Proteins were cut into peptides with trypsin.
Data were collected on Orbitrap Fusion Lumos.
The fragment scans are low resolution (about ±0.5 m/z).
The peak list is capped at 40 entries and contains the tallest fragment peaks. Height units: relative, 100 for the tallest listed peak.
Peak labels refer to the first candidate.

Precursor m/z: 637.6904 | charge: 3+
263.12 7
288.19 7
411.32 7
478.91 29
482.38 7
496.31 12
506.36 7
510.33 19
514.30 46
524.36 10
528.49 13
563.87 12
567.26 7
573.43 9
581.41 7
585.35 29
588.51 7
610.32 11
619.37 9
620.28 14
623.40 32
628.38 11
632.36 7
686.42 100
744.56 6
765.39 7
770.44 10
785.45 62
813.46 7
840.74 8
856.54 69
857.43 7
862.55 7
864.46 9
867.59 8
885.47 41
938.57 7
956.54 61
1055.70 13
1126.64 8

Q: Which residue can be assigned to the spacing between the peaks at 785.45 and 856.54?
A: The step is 71.09; alanine (A) has residue mass 71.04 and matches it.

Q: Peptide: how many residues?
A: It contains 18 residues.

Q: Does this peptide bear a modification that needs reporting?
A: Modifications to report: none.

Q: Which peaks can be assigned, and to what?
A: 288.19 y2 +IR; 514.30 y4 +PE; 585.35 y5 +A; 686.42 y6 +T; 785.45 y7 +V; 856.54 y8 +A; 510.33 b5; 623.40 b6 +I; 770.44 b7 +F; 885.47 b8 +D; 956.54 b9 +A; 478.91 b9 2+; 1055.70 b10 +V; 528.49 b10 2+; 1126.64 b11 +A; 563.87 b11 2+; 496.31 y4-H2O; 567.26 y5-H2O; 411.32 a4; 482.38 a5; 857.43 y8 isotope

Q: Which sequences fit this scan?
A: PIVEAIFDAVAVTAPEIR
Confidence: very strong
Close rivals: none close

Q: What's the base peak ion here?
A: Assignment for m/z 686.42: y6, i.e. the last 6 residues (TAPEIR), charge 1+.

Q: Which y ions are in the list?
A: y2, y4, y5, y6, y7 and y8.